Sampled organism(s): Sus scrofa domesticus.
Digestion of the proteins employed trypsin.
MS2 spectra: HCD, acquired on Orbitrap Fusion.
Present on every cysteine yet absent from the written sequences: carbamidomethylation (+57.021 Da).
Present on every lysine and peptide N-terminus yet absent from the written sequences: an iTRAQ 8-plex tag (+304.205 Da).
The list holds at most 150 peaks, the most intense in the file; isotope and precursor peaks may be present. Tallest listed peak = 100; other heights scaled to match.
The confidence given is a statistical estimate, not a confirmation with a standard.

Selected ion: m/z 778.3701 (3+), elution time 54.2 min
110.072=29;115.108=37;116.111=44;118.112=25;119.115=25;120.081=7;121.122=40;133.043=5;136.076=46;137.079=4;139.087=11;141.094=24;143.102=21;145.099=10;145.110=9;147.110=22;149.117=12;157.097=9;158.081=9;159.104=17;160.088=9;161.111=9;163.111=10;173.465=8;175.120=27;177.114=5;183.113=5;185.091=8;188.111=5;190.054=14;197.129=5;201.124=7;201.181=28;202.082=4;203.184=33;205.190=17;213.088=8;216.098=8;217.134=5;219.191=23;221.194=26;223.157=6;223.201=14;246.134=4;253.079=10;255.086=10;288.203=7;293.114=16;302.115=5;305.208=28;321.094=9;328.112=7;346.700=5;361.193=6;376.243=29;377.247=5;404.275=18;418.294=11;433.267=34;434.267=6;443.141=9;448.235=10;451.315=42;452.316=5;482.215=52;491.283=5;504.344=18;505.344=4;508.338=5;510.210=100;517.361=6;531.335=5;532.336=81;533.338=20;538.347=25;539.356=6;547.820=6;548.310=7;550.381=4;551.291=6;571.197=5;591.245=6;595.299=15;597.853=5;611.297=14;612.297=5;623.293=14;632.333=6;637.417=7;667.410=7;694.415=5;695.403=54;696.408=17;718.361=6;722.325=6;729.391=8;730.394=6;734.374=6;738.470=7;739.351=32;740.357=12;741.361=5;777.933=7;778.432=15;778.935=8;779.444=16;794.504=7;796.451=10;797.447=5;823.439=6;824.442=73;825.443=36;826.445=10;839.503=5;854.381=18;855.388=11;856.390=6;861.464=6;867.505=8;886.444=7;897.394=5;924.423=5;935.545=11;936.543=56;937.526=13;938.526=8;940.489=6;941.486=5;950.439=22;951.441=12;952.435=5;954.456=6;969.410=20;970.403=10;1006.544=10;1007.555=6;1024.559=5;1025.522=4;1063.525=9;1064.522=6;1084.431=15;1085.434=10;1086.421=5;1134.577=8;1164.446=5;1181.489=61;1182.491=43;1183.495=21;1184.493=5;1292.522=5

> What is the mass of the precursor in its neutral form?
Multiplying (m/z − 1.00728) by 3 gives a neutral mass of 2332.088 Da.

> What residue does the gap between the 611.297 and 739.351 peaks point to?
The gap equals 128.054 and corresponds to glutamine (Q), which has a residue mass of 128.059.

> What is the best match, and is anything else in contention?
{"AGVYELSQPDDDQYCLR": 0.99}

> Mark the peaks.
175.120 = y1; 288.203 = y2; 448.235 = y3; 611.297 = y4; 739.351 = y5; 854.381 = y6; 969.410 = y7; 1084.431 = y8; 1181.489 = y9; 591.245 = y9²⁺; 376.243 = b1; 433.267 = b2; 532.336 = b3; 695.403 = b4; 824.442 = b5; 937.526 = b6; 1024.559 = b7; 722.325 = y5-NH3; 1164.446 = y9-NH3; 1292.522 = y10-NH3; 1006.544 = b7-H2O; 504.344 = a3; 667.410 = a4; 796.451 = a5; 328.112 = int. PDD; 443.141 = int. PDDD; 571.197 = int. PDDDQ; 133.043 = imm C(cam); 136.076 = imm Y; 115.108 = tag reporter; 116.111 = tag reporter; 118.112 = tag reporter; 119.115 = tag reporter; 121.122 = tag reporter; 137.079 = imm Y isotope; 377.247 = b1 isotope; 434.267 = b2 isotope; 505.344 = a3 isotope; 533.338 = b3 isotope; 612.297 = y4 isotope; 696.408 = b4 isotope; 740.357 = y5 isotope; 741.361 = y5 2nd isotope; 797.447 = a5 isotope; 825.443 = b5 isotope; 826.445 = b5 2nd isotope; 855.388 = y6 isotope; 856.390 = y6 2nd isotope; 938.526 = b6 isotope; 1007.555 = b7-H2O isotope; 1085.434 = y8 isotope; 1182.491 = y9 isotope; 1183.495 = y9 2nd isotope; 1184.493 = y9 3rd isotope

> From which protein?
non-specific serine/threonine protein kinase (SPEG, A0A8D0NHJ2), residues 1432 to 1448 (not unique: other genes encoding it, 11).

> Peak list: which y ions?
y1, y2, y3, y4, y5, y6, y7, y8 and y9.

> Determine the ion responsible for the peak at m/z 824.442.
mz=824.442; ion=b5; description=the first 5 residues (AGVYE), charge 1+